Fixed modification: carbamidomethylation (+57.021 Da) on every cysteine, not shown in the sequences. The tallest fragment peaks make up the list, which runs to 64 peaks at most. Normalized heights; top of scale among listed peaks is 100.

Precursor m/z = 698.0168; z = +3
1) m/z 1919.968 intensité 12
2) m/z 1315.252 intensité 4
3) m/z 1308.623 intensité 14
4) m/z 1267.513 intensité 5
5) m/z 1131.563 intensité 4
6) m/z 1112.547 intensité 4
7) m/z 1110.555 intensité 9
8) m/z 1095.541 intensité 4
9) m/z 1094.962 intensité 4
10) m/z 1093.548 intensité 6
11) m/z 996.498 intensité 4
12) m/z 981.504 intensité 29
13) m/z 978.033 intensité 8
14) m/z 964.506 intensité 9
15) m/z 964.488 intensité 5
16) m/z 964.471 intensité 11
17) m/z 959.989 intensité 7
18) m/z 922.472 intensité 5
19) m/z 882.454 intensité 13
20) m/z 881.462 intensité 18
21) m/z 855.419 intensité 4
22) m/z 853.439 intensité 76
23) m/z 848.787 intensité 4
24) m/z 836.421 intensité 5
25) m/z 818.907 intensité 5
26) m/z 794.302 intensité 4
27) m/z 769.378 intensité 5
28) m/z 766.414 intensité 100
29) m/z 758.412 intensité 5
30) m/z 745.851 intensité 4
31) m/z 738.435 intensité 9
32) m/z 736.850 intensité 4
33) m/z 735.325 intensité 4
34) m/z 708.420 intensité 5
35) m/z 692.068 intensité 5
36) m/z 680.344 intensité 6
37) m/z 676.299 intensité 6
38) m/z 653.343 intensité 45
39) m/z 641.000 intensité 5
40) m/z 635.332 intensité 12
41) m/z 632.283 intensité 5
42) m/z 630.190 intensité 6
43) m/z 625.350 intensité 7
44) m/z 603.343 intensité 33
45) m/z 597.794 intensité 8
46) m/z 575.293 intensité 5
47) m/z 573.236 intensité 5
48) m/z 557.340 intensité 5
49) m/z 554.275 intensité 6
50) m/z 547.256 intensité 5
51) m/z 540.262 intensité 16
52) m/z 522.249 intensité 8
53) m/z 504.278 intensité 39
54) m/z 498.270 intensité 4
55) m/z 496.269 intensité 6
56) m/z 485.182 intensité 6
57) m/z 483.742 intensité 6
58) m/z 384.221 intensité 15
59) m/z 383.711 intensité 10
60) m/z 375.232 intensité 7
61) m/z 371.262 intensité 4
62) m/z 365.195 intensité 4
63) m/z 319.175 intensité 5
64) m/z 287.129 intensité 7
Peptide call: HVAMTLLDTEQSYVESLR
Estimated probability: 99%
Other possibilities: none
Mods: none | Theoretical neutral mass: 2091.0307 Da | Explained intensity: 68% | Cleavages seen: 10 of 17 | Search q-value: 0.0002 | Protein match: Rho guanine nucleotide exchange factor 17 (ARHGEF17, Q96PE2) | Position in protein: 1069-1086 | Species: Homo sapiens | Measured neutral mass: 2091.029 Da
Peaks accounted for:
- 375.232: y3+
- 383.711: b7++
- 504.278: y4+
- 522.249: b5-H2O+
- 540.262: b5+
- 547.256: y9-NH3++
- 597.794: y10-NH3++
- 603.343: y5+
- 625.350: a6+
- 635.332: b6-H2O+
- 653.343: b6+
- 736.850: b13-NH3++
- 738.435: a7+
- 766.414: b7+
- 818.907: y14-NH3++
- 836.421: y7-NH3+
- 853.439: y7+
- 881.462: b8+
- 964.471: y8-NH3+
- 964.488: b9-H2O+
- 981.504: y8+
- 1093.548: b10-H2O+
- 1110.555: y9+
- 1308.623: b12-H2O+

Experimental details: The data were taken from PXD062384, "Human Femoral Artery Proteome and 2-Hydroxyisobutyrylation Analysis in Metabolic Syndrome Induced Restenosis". The specimen is from Homo sapiens. The protein sample was treated with trypsin for digestion. MS/MS acquired on timsTOF Pro. Fragments with a clear isotope pattern were recalculated as singly charged ions.